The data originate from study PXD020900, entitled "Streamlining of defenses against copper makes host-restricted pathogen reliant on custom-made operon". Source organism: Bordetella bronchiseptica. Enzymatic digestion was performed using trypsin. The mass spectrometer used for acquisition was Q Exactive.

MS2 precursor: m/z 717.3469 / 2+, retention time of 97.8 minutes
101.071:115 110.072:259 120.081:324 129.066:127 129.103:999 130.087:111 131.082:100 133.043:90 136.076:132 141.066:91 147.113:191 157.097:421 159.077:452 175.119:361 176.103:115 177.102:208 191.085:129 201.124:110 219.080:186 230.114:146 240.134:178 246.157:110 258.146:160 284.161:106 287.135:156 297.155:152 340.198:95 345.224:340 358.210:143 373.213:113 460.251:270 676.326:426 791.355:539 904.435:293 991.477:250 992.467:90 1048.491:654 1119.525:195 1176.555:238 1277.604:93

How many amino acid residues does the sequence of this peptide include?
15 residues in total.

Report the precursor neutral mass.
A neutral mass of 1432.679 Da follows from (m/z − 1.00728) × 2.

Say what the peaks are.
175.119 (y1 +R); 246.157 (y2 +A); 345.224 (y3 +V); 460.251 (y4 +D); 676.326 (y6 +TD); 791.355 (y7 +D); 904.435 (y8 +L); 991.477 (y9 +S); 1048.491 (y10 +G); 1119.525 (y11 +A); 1176.555 (y12 +G); 1277.604 (y13 +T); 157.097 (b2 +GV); 258.146 (b3 +T); 240.134 (b3-H2O); 297.155 (b4-H2O); 129.103 (a2); 101.071 (int GA-CO); 129.066 (int GA); 131.082 (int TG-CO); 141.066 (int TG-H2O); 159.077 (int TG); 201.124 (int VT); 230.114 (int TGA); 287.135 (int TGAG)

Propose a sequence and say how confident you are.
GVTGAGSLDTDDVAR (very high, 99%)

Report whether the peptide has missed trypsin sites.
Zero.

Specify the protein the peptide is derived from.
Tryptophan synthase alpha chain (trpA, Q7WD05), residues 185 to 199.

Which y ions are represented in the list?
y1, y2, y3, y4, y6, y7, y8, y9, y10, y11, y12 and y13.